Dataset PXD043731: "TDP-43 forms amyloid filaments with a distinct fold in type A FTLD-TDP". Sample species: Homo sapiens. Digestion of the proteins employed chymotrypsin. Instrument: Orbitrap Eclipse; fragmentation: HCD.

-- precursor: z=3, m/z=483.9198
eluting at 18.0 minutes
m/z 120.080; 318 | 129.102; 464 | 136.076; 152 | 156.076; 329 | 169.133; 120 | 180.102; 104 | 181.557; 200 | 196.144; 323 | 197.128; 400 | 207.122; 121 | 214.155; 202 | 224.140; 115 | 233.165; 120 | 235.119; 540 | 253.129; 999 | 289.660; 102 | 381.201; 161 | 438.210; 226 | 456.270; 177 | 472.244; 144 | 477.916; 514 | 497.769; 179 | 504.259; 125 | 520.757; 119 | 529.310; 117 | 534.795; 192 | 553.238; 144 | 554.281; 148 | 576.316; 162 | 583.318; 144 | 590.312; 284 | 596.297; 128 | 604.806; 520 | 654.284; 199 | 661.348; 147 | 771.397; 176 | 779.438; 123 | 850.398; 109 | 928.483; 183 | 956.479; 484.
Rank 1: QLTTRPVTDGQPH (confidence 0.99)
Modifications: none | Explained intensity: 59% | Bond coverage: 9 of 12 | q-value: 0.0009 | Source protein: Contactin-associated protein 1 (CNTNAP1, P78357) | Neutral mass: 1448.738 Da | Stretches of unproven order: T4-R5, P6-V7, G10-Q11
Assignments:
156.076 y1
169.133 internal-PV-CO
197.128 internal-PV
214.155 a2
224.140 b2-H2O
235.119 y2-H2O
253.129 y2
438.210 y4
477.916 precursor-H2O^3
497.769 b9-H2O^2
553.238 y5
554.281 y10^2
583.318 b5-NH3
590.312 b11-H2O^2
596.297 y11-NH3^2
604.806 y11^2
654.284 y6
661.348 y12^2
779.438 b7-NH3
850.398 y8